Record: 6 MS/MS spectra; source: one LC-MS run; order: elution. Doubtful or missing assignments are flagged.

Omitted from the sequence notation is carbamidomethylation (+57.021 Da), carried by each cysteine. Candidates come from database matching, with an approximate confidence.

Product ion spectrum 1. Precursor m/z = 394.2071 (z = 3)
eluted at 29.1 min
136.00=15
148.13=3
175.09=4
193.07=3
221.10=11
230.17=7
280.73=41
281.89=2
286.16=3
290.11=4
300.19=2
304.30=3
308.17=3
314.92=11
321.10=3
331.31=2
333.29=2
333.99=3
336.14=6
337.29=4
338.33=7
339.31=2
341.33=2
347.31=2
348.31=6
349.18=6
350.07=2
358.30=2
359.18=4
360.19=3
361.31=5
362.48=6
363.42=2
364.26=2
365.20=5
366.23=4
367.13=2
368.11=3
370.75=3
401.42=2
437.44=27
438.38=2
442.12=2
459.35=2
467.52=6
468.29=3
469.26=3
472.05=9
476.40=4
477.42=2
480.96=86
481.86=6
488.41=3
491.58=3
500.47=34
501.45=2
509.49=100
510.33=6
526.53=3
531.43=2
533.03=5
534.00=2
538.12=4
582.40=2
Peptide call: YGSVVDAASRR [very likely, 95%]
Modifications: none
Calculated monoisotopic mass: 1179.5996 Da
Marked peaks: imm. Y at 136.00 | y(1) at 175.09 | b(2) at 221.10 | y(5)^2+ at 280.73 | b(3) at 308.17 | y(9)-H2O^3+ at 314.92 | y(2) at 331.31 | y(8)^2+ at 437.44 | y(9)^2+ at 480.96 | y(10)-H2O^2+ at 500.47 | y(10)^2+ at 509.49

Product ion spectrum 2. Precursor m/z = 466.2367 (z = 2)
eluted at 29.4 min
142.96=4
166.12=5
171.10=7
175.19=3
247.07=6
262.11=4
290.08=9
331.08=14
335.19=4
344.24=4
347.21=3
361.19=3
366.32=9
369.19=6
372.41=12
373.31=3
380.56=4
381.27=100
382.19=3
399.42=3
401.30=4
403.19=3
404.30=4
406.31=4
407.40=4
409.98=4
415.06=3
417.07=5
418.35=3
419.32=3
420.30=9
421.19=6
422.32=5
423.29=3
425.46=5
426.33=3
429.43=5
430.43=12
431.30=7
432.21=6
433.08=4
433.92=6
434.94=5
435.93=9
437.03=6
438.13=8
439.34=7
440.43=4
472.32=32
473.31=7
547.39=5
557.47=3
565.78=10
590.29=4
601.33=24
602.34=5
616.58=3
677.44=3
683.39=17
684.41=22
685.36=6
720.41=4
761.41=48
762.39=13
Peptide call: AVCEPISR [very likely, 95%]
Modifications: only the fixed ones
Calculated monoisotopic mass: 930.4593 Da
Marked peaks: b(2) at 171.10 | y(1) at 175.19 | y(2) at 262.11 | b(3) at 331.08 | y(6)-H2O^2+ at 372.41 | y(6)^2+ at 381.27 | y(4) at 472.32 | y(4) isotope at 473.31 | y(5) at 601.33 | y(5) isotope at 602.34 | y(6) at 761.41 | y(6) isotope at 762.39

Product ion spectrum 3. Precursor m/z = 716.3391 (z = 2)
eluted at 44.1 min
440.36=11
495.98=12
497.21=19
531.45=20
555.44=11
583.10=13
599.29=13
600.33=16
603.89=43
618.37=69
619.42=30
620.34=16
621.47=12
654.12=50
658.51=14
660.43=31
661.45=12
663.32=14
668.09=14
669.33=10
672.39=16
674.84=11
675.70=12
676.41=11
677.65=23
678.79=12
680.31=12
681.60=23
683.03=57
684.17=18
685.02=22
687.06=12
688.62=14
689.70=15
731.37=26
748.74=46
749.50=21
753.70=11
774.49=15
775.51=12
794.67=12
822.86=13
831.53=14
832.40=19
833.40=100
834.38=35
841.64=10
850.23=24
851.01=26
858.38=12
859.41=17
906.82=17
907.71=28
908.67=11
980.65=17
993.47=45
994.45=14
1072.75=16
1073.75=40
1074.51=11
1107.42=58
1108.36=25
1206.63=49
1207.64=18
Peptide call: QEVSEQAEDLQR [likely, 70%]
Marked peaks: y(4) at 531.45 | b(5)-H2O at 555.44 | y(5) at 660.43 | y(5) isotope at 661.45 | y(6) at 731.37 | y(7) at 859.41

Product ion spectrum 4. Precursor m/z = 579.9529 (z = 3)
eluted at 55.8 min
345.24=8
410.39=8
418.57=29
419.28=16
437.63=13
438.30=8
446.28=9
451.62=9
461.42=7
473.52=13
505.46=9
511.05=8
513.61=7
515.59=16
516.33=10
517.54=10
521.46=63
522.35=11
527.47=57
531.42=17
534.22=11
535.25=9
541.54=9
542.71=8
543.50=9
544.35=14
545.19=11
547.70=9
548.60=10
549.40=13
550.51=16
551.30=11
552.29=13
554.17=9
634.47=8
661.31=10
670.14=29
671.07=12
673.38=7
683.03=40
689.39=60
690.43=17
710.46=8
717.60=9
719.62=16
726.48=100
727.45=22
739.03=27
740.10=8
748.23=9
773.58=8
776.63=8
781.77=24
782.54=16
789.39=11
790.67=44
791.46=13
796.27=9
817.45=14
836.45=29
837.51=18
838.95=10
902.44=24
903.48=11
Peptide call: ASQSGKDDLFQDWLK [very likely, 95%]
Modifications: none
Calculated monoisotopic mass: 1736.8370 Da
Marked peaks: y(5)^2+ at 345.24 | y(3) at 446.28 | y(13)^3+ at 527.47 | y(11)^2+ at 683.03 | y(5) at 689.39 | y(5) isotope at 690.43 | y(12)^2+ at 726.48 | b(8) at 789.39 | y(13)^2+ at 790.67 | y(6) at 836.45 | y(6) isotope at 837.51 | b(9) at 902.44 | b(9) isotope at 903.48

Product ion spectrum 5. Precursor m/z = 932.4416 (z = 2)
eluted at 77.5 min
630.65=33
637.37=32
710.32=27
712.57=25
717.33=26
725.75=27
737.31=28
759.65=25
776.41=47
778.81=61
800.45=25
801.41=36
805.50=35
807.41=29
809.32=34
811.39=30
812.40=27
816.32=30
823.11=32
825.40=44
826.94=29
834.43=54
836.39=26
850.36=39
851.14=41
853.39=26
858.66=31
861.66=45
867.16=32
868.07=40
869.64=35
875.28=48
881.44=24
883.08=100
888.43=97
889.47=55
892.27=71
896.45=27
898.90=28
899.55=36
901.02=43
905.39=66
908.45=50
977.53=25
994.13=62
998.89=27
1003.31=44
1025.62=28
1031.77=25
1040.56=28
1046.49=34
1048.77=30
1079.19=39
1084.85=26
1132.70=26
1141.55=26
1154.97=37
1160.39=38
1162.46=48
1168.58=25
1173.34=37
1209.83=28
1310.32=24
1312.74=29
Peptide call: not identified

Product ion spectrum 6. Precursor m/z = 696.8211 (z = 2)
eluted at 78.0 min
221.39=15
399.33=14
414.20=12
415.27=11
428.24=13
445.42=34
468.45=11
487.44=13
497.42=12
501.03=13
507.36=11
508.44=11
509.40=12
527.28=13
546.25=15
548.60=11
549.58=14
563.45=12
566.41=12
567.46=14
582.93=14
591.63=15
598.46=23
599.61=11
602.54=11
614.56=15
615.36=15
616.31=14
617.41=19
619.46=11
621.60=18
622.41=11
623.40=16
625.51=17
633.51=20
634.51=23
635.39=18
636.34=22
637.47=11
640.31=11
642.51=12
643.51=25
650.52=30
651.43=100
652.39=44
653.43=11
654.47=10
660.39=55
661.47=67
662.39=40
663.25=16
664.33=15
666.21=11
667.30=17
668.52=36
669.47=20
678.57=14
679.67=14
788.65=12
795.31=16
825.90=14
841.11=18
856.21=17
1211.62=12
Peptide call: no reliable match

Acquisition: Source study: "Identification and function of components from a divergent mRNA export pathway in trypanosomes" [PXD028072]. The specimen is from Trypanosoma cruzi Dm28c. The study looks for protein interactors of the mRNA export factors TcSub2 and TceIF4AIII in Trypanosoma cruzi, to find new parts of the trypanosome mRNA maturation and export machinery. Each bait purification is paired with a wild-type control purification. The sample: strain: Dm28c; genotype: wild type. The digest was prepared with trypsin. Measurements were performed with LTQ Orbitrap XL ETD as the instrument. Fragments were measured at unit resolution, so match them within 0.5 m/z.